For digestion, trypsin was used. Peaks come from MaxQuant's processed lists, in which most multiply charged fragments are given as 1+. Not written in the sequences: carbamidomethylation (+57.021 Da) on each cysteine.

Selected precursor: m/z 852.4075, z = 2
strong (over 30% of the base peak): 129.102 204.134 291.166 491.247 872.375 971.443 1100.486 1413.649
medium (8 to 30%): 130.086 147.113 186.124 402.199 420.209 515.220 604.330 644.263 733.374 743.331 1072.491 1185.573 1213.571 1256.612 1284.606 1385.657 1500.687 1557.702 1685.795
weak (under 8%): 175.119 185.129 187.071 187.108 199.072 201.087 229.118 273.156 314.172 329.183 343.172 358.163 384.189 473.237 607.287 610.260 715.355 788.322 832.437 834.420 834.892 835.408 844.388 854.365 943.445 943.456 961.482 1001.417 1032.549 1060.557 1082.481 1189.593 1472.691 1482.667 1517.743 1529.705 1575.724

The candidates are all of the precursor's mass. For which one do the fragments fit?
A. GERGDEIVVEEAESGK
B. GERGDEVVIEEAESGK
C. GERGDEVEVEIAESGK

The answer is GERGDEVEVEIAESGK, option C. Matched b and y ions per candidate: 18 for A, 20 for B and 26 for C.

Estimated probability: 0.99
Ions assigned: 1100.486 b10, 291.166 y3, 872.375 b8, 204.134 y2, 1413.649 b13, 129.102 y1-H2O, 491.247 y5, 971.443 b9, 147.113 y1, 1284.606 b12, 1213.571 b11, 420.209 y4, 1385.657 a13, 515.220 b5, 402.199 y4-H2O, 1072.491 a10, 604.330 y6, 130.086 y1-NH3, 1256.612 a12, 1185.573 a11, 644.263 b6, 186.124 y2-H2O, 743.331 b7, 1500.687 b14, 733.374 y7, 1557.702 b15, 229.118 internal-EV, 343.172 b3, 832.437 y8, 201.087 internal-AE, 1472.691 a14, 1517.743 y14, 273.156 y3-H2O, 1482.667 b14-H2O, 961.482 y9, 314.172 internal-EIA, 1082.481 b10-H2O, 473.237 y5-H2O, 715.355 y7-H2O, 607.287 b11++, 187.071 b2, 187.108 y2-NH3, 185.129 internal-IA, 358.163 internal-EVE, 1529.705 a15, 854.365 b8-H2O, 1189.593 y11, 943.445 a9, 1060.557 y10